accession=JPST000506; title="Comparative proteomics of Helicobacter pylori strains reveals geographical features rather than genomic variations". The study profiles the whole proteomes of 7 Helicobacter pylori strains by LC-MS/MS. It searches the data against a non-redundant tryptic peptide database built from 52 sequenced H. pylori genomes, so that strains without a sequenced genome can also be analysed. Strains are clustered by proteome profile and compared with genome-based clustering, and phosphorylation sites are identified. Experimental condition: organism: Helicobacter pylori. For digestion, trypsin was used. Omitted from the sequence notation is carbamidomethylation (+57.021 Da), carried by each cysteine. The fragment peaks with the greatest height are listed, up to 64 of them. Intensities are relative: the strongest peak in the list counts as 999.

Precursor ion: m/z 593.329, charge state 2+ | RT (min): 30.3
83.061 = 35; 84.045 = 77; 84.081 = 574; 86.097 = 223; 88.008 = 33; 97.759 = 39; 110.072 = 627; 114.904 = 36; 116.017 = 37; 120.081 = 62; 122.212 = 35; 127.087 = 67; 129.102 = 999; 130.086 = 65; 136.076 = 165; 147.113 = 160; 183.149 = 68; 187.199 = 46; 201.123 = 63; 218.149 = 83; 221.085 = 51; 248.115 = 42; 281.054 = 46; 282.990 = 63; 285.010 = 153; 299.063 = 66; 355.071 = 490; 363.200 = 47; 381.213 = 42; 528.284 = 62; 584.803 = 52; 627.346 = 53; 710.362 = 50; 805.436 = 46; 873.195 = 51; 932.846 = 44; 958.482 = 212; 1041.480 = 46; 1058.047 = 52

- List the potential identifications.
  KVTTEVFYAK - 0.99

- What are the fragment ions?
    147.113 y1
  218.149 y2
  381.213 y3
  528.284 y4
  627.346 y5
  958.482 y8
  805.436 b7
  129.102 y1-H2O
  130.086 y1-NH3
  201.123 y2-NH3
  363.200 y3-H2O
  84.045 immonium E-H2O
  84.081 immonium K-NH3
  120.081 immonium F
  136.076 immonium Y

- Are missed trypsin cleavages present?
  Missed after K1; count 1.

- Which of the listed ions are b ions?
  b7.

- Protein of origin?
  6-phosphogluconolactonase (pgl, O25730, Helicobacter pylori), residues 217 to 226.

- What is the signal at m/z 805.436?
  That's b7 at m/z 805.436, in other words the first 7 residues (KVTTEVF), charge 1+.